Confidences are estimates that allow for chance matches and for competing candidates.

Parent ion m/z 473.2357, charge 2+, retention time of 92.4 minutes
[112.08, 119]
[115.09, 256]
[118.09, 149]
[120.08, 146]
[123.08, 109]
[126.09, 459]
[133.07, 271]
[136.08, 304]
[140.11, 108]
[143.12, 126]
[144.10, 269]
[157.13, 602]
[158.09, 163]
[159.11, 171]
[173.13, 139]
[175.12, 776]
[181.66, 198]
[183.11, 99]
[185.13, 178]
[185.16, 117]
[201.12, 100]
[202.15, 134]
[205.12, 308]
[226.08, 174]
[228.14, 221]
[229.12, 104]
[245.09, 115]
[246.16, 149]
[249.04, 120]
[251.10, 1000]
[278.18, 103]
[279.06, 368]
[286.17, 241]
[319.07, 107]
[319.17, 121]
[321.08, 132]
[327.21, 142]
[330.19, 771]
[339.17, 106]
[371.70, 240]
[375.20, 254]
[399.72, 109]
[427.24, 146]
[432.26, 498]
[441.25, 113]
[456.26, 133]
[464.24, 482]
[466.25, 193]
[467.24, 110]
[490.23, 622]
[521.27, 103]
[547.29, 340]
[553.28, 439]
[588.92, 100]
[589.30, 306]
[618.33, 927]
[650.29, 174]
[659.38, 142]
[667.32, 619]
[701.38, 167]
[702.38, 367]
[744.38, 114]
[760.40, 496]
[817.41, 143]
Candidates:
1) QDLVDAER 99%
Modifications: none; Explained intensity: 20%; Measured neutral mass: 944.457 Da
What each peak is: y1-NH3 at 158.09, y1 at 175.12, b2-H2O at 226.08, b3-H2O at 339.17, y3 at 375.20, precursor-H2O++ at 464.24, y4 at 490.23, y5 at 589.30, y6 at 702.38, y7 at 817.41
Looks chimeric with: DYNSFGSR, 2+, precursor 473.21. Ions: y3 at 319.17, y4 at 466.25, y5 at 553.28, y6 at 667.32

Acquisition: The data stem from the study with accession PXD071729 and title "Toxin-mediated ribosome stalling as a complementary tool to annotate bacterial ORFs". Sample source (organism): Mycobacterium tuberculosis H37Rv. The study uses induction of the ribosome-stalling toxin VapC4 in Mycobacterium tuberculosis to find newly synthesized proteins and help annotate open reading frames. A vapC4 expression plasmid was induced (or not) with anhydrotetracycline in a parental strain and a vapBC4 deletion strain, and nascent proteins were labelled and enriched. Enzyme used for proteolysis: trypsin. The mass spectrometer was Orbitrap Eclipse.